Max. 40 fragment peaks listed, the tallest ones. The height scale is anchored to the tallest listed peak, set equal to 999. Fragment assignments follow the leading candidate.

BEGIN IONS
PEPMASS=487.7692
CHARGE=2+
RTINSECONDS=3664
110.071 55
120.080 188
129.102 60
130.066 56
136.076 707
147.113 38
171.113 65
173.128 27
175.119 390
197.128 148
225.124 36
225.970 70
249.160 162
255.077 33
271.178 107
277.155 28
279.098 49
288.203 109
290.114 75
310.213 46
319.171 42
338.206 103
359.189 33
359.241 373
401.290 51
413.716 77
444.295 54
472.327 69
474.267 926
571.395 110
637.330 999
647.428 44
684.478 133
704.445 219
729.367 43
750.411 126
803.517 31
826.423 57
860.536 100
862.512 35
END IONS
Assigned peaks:
y5: 637.330
y4: 474.267
imm(Y): 136.076
y1: 175.119
y3: 359.241
internal LY-CO: 249.160
a2: 197.128
y6: 750.411
y2: 288.203
y2-NH3: 271.178
b3: 338.206
internal YD: 279.098
a3: 310.213
y5++: 319.171
b2: 225.124
internal LY: 277.155
Possible sequences:
* [Gln->pyro-Glu]-QLLYDAIR, secure
Modifications: cyclisation to pyroglutamate on the N-terminus | Chemical formula: C45H71N11O13 | Calculated monoisotopic mass: 973.5233 Da | Precursor error: +0.6 ppm | Share of listed intensity explained: 72% | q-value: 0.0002 | Residues whose order the peaks leave open: Q1-L2
Probable second peptide in the scan: LGVGFVLIR/2 at m/z 487.31, with b2 171.113, y3 401.290, y5 647.428, y6 704.445, y7 803.517, y8 860.536

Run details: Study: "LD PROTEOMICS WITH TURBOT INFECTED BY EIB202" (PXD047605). Taxonomy: Scophthalmus maximus. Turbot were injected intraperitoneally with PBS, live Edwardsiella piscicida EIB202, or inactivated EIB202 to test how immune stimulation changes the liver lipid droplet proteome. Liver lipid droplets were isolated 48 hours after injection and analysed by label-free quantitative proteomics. Recorded for this sample: material: liver lipid droplets; time: 48 hours post-injection; treatment: PBS injection (control). Proteins were digested with trypsin. These are HCD spectra acquired on Q Exactive HF.